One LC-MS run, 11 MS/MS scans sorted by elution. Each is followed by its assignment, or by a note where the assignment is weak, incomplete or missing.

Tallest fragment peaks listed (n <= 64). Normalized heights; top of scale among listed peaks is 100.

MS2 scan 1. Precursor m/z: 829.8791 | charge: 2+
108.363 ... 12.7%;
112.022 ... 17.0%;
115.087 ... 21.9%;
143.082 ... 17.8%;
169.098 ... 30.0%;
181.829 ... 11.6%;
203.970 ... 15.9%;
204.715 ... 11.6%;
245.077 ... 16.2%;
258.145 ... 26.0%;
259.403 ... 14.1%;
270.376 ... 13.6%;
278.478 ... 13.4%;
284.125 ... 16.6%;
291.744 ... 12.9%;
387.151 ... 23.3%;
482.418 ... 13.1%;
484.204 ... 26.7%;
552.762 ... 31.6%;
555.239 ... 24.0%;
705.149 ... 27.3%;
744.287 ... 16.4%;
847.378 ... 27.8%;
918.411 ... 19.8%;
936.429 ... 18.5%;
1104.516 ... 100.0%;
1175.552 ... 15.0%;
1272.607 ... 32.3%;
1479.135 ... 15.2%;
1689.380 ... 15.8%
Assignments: y3 +PAA at 258.145; y10 at 936.429; y12 +PA at 1104.516; y12²⁺ at 552.762; y13 +A at 1175.552; y14 +P at 1272.607; b2 +AA at 143.082; b4 +ED at 387.151; b5 +P at 484.204; b6 +A at 555.239; y10-H2O at 918.411; a2 at 115.087; internal PA at 169.098; internal ED at 245.077; internal DPA at 284.125
Interpretation: AAEDPAPASSSSKDSPAA (highly likely)
Theoretical neutral mass: 1657.7431 Da
Stretches of unproven order: E3-D4, P7-A8, S9-S15, P16-A18

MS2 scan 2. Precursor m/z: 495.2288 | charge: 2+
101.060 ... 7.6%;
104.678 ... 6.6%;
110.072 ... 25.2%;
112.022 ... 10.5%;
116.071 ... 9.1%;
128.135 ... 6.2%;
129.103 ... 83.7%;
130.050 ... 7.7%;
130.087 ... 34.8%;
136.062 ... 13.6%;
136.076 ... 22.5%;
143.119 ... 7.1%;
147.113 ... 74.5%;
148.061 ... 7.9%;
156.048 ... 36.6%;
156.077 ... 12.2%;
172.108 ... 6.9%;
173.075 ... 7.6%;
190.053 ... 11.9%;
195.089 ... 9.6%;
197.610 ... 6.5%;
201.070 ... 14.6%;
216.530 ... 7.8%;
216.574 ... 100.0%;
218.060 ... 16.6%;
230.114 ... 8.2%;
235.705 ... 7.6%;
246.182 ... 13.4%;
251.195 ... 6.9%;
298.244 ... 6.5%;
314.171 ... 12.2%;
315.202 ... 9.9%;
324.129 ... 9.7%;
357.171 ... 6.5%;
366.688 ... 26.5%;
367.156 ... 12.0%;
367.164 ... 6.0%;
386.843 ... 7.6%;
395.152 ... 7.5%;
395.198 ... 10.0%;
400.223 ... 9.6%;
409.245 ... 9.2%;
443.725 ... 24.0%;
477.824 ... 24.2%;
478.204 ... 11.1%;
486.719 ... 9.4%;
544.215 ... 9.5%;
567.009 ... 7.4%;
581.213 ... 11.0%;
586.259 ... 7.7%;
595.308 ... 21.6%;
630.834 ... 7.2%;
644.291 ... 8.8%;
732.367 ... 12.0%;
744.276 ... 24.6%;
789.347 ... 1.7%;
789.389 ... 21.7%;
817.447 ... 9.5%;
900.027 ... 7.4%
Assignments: y1 +K at 147.113; y2 +V at 246.182; y3 +Y at 409.245; y5 +AD at 595.308; y6 +H at 732.367; y6²⁺ at 366.688; y7 +G at 789.389; y7²⁺ at 395.198; y8²⁺ +P at 443.725; b2 +CP at 201.070; b4 +GH at 395.152; b6 +AD at 581.213; b7 +Y at 744.276; y1-H2O at 129.103; y1-NH3 at 130.087; a2 at 173.075; a4 at 367.156; precursor-NH3²⁺ at 486.719; internal HAD at 324.129; internal PGHAD at 478.204; Imm-H at 110.072; Imm-Y at 136.076
Interpretation: CPGHADYVK (highly likely)

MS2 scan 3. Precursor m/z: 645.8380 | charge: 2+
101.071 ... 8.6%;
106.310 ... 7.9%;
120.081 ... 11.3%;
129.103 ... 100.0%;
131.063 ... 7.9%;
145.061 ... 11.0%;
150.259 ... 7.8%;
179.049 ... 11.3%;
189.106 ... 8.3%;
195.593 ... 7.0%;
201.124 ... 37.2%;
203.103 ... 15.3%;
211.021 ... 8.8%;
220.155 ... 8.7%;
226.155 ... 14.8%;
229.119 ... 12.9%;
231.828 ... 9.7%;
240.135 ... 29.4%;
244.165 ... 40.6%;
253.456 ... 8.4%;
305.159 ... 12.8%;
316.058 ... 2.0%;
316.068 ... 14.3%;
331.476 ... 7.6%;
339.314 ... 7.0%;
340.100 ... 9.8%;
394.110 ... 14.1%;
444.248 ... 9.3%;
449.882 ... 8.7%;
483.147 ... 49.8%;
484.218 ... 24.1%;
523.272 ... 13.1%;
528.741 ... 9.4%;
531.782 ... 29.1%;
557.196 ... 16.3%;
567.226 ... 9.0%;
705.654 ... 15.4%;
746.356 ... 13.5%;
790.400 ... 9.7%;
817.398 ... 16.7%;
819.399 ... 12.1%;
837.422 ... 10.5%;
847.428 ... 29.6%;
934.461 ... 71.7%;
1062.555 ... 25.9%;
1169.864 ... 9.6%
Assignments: y2 +PK at 244.165; y7 at 790.400; y8 +G at 847.428; y9 +S at 934.461; y10 +K at 1062.555; y10²⁺ at 531.782; b2 +VE at 229.119; b4 +KS at 444.248; y1-H2O at 129.103; y2-H2O at 226.155; y10-NH3²⁺ at 523.272; a2 at 201.124; Imm-F at 120.081
Interpretation: VEKSGGEVNFPK (highly likely)
Theoretical neutral mass: 1289.6616 Da
Protein's organism: Arabidopsis thaliana
Stretches of unproven order: V1-E2, G6-F10, P11-K12

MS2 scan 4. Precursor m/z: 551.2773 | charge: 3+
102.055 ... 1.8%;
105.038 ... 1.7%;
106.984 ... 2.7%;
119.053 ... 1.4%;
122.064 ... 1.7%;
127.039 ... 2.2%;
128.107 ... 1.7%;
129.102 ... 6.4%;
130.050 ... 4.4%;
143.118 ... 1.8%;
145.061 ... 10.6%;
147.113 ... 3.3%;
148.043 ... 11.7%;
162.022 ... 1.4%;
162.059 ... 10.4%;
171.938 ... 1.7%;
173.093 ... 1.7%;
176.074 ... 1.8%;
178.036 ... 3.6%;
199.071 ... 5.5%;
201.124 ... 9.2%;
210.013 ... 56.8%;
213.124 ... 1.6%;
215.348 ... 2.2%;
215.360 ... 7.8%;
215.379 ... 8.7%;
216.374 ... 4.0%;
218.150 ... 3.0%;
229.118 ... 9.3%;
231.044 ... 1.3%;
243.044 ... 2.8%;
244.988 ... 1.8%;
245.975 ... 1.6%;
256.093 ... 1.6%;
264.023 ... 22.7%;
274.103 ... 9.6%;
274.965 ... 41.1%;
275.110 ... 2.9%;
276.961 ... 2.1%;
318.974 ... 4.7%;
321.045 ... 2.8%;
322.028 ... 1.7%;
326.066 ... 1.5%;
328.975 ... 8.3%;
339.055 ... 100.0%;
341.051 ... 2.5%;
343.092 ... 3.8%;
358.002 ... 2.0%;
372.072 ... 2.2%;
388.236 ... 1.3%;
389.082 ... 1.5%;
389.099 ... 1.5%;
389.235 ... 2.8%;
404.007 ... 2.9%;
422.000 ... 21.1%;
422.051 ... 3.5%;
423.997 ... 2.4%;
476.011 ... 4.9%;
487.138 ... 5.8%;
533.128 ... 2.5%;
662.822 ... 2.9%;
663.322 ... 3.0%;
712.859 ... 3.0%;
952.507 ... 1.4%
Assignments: y1 +K at 147.113; y2 +A at 218.150; y8 at 952.507; y12²⁺ at 662.822; b2 +VE at 229.118; y1-H2O at 129.102; a2 at 201.124; Imm-E at 102.055; y12²⁺ isotope at 663.322
Interpretation: VEVADGETNKVYEAK (more likely than not)

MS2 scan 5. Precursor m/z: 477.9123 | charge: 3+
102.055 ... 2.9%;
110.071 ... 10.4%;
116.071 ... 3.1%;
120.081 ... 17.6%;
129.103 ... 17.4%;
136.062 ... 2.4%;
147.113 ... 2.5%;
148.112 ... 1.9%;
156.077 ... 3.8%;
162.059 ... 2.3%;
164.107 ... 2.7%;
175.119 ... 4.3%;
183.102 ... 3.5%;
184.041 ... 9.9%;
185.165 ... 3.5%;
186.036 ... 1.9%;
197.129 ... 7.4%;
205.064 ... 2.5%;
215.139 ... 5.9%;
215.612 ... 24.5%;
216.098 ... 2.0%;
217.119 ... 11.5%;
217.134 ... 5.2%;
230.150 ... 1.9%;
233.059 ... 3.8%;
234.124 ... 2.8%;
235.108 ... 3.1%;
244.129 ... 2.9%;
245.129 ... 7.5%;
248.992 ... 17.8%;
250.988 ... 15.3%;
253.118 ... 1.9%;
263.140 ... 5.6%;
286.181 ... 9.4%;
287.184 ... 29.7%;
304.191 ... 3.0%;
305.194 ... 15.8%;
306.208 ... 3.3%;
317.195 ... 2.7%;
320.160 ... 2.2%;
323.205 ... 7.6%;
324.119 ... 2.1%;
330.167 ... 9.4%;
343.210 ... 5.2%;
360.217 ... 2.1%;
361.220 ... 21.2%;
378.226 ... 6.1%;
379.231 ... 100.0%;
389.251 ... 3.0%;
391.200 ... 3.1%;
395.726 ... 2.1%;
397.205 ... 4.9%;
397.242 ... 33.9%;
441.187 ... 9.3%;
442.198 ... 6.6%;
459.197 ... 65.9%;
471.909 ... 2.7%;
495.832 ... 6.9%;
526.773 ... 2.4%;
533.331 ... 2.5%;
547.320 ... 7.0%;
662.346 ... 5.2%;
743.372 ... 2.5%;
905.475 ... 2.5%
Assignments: y1 +R at 175.119; y3 +TI at 389.251; y5 +GT at 547.320; y6 +D at 662.346; y7²⁺ +K at 395.726; y8 +N[+0.9840] at 905.475; y9²⁺ +F at 526.773; y10³⁺ +H at 397.205; a1 at 102.055; a2 at 215.139; precursor-H2O³⁺ at 471.909; Imm-H at 110.071; Imm-F at 120.081
Interpretation: ELHFN[+0.9840]KDGTTIR (highly likely)
Theoretical neutral mass: 1430.7154 Da
Stretches of unproven order: E1-L2, G8-T9, T10-I11

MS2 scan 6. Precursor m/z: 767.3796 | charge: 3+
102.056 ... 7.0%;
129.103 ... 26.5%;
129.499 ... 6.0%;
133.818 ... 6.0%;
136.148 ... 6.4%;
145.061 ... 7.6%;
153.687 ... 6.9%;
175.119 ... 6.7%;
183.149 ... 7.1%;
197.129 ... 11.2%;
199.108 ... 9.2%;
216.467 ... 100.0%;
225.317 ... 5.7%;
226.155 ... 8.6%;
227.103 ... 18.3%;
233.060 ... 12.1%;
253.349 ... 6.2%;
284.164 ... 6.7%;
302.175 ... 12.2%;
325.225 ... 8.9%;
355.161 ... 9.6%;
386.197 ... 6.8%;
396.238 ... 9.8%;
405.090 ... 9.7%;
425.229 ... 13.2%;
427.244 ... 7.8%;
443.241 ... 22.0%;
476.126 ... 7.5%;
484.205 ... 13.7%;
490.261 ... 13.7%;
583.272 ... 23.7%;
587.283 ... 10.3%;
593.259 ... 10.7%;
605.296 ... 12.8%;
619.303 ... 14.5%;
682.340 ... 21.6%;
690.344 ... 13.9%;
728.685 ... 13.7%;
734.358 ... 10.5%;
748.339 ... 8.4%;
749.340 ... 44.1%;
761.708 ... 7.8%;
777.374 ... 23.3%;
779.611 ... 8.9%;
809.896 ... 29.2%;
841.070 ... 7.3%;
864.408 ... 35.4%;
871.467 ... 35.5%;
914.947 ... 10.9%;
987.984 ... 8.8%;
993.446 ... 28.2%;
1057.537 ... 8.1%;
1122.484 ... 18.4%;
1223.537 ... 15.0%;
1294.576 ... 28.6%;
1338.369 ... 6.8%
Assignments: y1 +R at 175.119; y4 +VTD at 490.261; y5 +E at 619.303; y6 +A at 690.344; y7 +S at 777.374; y8 +S at 864.408; y9 +E at 993.446; y10 +E at 1122.484; y11 +T at 1223.537; y12 +A at 1294.576; y15²⁺ +PKV at 809.896; y18²⁺ +QEV at 987.984; y20³⁺ +PE at 734.358; b2 +VP at 197.129; b5 +EQE at 583.272; b6 +V at 682.340; y17-H2O²⁺ at 914.947; precursor-NH3³⁺ at 761.708; internal VPK at 325.225; internal PEQ at 355.161; internal PEQE at 484.205; Imm-E at 102.056
Interpretation: VPEQEVPKVATEESSAEVTDR (almost certain)
Theoretical neutral mass: 2299.1179 Da
Protein's organism: Arabidopsis thaliana
Stretches of unproven order: Q4-E5, P7-V9, V18-D20

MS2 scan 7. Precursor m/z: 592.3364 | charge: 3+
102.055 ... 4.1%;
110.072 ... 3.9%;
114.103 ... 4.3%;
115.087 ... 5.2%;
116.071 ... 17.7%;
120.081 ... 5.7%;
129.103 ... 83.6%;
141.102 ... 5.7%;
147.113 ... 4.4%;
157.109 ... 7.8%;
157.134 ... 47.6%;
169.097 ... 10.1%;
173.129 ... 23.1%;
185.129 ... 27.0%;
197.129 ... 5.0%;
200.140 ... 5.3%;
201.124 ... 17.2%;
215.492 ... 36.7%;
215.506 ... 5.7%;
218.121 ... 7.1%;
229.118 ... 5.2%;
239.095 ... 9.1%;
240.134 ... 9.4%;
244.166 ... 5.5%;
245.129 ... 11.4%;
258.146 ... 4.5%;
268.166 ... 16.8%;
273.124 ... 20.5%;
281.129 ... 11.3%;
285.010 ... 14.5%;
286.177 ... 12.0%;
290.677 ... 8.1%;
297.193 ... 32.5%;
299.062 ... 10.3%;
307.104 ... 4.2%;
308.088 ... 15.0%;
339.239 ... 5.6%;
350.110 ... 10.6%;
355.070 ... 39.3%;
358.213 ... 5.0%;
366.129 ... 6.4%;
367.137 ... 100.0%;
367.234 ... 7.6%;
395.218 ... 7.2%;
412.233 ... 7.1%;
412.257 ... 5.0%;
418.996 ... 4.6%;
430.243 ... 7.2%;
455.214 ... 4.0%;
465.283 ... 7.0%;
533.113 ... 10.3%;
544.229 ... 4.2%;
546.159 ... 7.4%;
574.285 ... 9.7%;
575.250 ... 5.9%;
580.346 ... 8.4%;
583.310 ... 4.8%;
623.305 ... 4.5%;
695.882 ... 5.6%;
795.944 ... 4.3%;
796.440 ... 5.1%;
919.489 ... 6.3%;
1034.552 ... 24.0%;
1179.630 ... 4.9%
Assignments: y1 +P at 116.071; y2 +K at 244.166; y4 +PA at 412.257; y6 +PA at 580.346; y6²⁺ at 290.677; y10 at 1034.552; y13²⁺ +VEK at 695.882; y15²⁺ +TV at 795.944; b2 +AL at 185.129; b3 +T at 286.177; y3-H2O at 297.193; y9-H2O at 919.489; b3-H2O at 268.166; b4-H2O at 367.234; a2 at 157.134; internal APA at 240.134; internal PVEE at 455.214; internal PAPAK at 465.283; internal PVEEPA at 623.305; Imm-E at 102.055; y15²⁺ isotope at 796.440
Interpretation: ALTVVEKPVEEPAPAKP (almost certain)
Theoretical neutral mass: 1773.9877 Da
Stretches of unproven order: A1-L2, V5-K7, P8-E11, P12-A13, P14-A15

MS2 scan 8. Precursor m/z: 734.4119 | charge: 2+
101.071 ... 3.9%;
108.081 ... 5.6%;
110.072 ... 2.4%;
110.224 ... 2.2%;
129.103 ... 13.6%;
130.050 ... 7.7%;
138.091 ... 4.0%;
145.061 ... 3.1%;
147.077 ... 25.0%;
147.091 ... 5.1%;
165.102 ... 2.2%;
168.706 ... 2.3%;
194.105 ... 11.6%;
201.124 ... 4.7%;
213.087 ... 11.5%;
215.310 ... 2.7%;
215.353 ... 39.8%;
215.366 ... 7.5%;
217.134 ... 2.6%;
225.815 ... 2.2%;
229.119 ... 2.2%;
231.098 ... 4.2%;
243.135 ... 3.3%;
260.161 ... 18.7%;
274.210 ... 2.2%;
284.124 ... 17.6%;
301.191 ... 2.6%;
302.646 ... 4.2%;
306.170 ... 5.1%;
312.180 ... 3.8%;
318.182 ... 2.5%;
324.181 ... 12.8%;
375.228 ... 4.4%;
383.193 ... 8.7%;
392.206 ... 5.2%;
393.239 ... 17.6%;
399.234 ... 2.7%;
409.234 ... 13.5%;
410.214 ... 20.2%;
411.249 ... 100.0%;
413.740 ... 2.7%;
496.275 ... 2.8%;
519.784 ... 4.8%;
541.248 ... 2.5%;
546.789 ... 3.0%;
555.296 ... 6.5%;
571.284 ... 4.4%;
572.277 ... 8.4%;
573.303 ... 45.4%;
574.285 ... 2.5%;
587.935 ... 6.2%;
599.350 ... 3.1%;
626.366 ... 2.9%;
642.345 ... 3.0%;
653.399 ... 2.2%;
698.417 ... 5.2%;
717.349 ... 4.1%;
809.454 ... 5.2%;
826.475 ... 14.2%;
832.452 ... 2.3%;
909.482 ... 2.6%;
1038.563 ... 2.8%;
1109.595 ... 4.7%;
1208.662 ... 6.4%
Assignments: y1 +Q at 147.077; y2 +L at 260.161; y6 at 642.345; b2 +VT at 201.124; b6 at 599.350; b7 +V at 698.417; b8 +Q at 826.475; b8²⁺ at 413.740; b10 +PD at 1038.563; b10²⁺ at 519.784; b11 +A at 1109.595; b11²⁺ at 555.296; b12 +V at 1208.662; y1-NH3 at 130.050; y2-NH3 at 243.135; b8-NH3 at 809.454; b11-NH3²⁺ at 546.789; internal PDA at 284.124; internal PDAV at 383.193; internal VKGN at 399.234; internal PDAVL at 496.275; Imm-Q at 101.071
Interpretation: VTVKGNVQPDAVLQ (almost certain)
Theoretical neutral mass: 1466.8093 Da
Stretches of unproven order: V1-T2, V3-N6, P9-D10

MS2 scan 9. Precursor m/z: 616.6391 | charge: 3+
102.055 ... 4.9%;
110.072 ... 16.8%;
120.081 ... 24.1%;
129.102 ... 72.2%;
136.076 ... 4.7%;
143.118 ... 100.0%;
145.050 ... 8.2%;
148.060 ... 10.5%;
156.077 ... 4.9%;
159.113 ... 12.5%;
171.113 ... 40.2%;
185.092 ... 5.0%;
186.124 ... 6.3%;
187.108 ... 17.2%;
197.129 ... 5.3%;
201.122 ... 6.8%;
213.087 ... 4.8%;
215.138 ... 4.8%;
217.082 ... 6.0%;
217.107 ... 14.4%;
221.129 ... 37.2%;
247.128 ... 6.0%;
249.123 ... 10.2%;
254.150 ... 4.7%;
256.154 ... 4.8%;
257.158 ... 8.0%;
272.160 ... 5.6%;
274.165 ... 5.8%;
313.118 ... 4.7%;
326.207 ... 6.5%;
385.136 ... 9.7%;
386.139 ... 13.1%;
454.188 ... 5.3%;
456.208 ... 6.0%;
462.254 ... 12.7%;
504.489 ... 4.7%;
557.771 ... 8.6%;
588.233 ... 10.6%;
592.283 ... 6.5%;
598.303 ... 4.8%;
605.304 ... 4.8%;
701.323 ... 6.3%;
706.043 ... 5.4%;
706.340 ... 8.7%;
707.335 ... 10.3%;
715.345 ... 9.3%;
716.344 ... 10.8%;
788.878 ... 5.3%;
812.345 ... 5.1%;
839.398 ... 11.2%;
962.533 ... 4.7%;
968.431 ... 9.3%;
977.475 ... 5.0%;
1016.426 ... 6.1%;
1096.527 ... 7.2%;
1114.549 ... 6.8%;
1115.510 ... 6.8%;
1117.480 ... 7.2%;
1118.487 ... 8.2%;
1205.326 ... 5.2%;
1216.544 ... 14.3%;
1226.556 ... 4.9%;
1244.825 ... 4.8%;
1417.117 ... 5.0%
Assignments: y1 +E at 148.060; y2 +V at 247.128; y4 +KS at 462.254; y9 at 977.475; y10 +H at 1114.549; y10²⁺ at 557.771; y13²⁺ +SDL at 715.345; y14²⁺ +F at 788.878; y15²⁺ +T at 839.398; b2 +AV at 171.113; b3 +T at 272.160; y10-H2O at 1096.527; y11-H2O²⁺ at 605.304; y13-H2O²⁺ at 706.340; b3-H2O at 254.150; a2 at 143.118; internal SV-CO at 159.113; internal SV at 187.108; internal VT at 201.122; internal TF-CO at 221.129; internal TF at 249.123; Imm-E at 102.055; Imm-H at 110.072; Imm-F at 120.081
Interpretation: AVTFSDLHTEEGVKSVE (almost certain)
Theoretical neutral mass: 1846.8949 Da
Stretches of unproven order: A1-V2, S5-L7, T9-V13, K14-S15

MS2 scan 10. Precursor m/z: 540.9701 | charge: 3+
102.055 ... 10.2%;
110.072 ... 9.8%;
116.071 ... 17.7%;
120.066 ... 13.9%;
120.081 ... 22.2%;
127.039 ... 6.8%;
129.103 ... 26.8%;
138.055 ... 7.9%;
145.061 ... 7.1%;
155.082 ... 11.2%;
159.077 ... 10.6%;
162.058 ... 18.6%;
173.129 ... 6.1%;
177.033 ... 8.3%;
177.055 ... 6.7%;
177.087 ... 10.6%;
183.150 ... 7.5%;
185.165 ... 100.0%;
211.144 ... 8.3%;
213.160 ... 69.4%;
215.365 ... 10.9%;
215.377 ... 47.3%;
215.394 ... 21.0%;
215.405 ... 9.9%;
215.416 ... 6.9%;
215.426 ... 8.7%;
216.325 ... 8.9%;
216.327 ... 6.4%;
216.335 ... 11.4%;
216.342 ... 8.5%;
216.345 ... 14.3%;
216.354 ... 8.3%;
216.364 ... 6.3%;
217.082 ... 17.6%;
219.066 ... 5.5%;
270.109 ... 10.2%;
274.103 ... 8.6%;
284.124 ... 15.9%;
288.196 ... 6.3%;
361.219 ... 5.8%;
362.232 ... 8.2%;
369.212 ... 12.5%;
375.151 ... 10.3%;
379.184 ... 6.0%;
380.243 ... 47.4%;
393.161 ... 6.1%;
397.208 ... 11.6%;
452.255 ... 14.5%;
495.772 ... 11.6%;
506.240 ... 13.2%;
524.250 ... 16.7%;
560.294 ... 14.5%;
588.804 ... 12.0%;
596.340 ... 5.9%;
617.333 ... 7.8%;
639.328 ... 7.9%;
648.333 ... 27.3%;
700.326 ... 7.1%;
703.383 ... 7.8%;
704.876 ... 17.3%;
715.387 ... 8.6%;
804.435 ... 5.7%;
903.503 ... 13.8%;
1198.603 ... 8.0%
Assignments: y1 +T at 120.066; y2 +G at 177.087; y4 +SE at 393.161; y7 +HAV at 700.326; y12 at 1198.603; y13²⁺ +P at 648.333; y14²⁺ +L at 704.876; b2 +LV at 213.160; y1-H2O at 102.055; y2-H2O at 159.077; y4-H2O at 375.151; y13-H2O²⁺ at 639.328; a2 at 185.165; internal SEG at 274.103; internal PGE at 284.124; internal LPGE at 397.208; internal PGELAK at 596.340; Imm-H at 110.072
Interpretation: LVLPGELAKHAVSEGT (highly likely)
Theoretical neutral mass: 1619.8883 Da
Stretches of unproven order: L1-V2, G5-K9, H10-V12, S13-E14

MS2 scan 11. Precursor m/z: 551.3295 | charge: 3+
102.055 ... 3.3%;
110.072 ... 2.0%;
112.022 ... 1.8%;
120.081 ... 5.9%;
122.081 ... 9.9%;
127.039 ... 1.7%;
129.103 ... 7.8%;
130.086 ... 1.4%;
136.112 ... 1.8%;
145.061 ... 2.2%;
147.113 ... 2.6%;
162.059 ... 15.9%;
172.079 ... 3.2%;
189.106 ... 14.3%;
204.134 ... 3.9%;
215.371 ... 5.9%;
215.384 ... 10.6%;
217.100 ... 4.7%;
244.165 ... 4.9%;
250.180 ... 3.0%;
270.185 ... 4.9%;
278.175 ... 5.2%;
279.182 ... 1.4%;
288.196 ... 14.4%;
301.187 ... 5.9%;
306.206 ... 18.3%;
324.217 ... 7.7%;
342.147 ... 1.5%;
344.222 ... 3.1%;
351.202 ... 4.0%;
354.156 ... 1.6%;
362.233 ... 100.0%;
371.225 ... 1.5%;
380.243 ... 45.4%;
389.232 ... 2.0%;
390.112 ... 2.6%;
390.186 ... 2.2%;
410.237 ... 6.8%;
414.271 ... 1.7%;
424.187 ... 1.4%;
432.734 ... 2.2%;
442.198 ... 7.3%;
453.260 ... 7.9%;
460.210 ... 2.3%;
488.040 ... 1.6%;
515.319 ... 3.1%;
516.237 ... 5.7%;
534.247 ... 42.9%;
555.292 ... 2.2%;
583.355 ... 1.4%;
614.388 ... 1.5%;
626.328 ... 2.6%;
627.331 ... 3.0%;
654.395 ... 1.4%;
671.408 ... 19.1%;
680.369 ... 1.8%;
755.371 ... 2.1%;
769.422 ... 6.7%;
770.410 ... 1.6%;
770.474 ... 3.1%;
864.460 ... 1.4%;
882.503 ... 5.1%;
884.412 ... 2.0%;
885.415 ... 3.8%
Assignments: y1 +K at 147.113; y2 +P at 244.165; y3 +G at 301.187; y4 +L at 414.271; y5 +T at 515.319; y6 +V at 614.388; y7 +G at 671.408; y8 +V at 770.474; b6 at 583.355; b7 +A at 654.395; b8 +D at 769.422; b9 +L at 882.503; y1-H2O at 129.103; y1-NH3 at 130.086
Interpretation: AGVNKLADLVGVTLGPK (highly likely)
Theoretical neutral mass: 1650.9669 Da
Stretches of unproven order: A1-L6

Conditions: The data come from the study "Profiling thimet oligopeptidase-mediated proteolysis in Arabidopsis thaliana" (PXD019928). Biological source: Arabidopsis thaliana. Leaves ground in liquid N2, extracted with 10% TCA in acetone; peptides isolated by SCX SPE, desalted on C18; nanoLC on HSS T3 C18, 5-40% acetonitrile gradient; Q Exactive HF-X positive mode, top-20 DDA HCD. Proteolytic enzyme: trypsin. Instrument for these spectra: Q Exactive HF-X.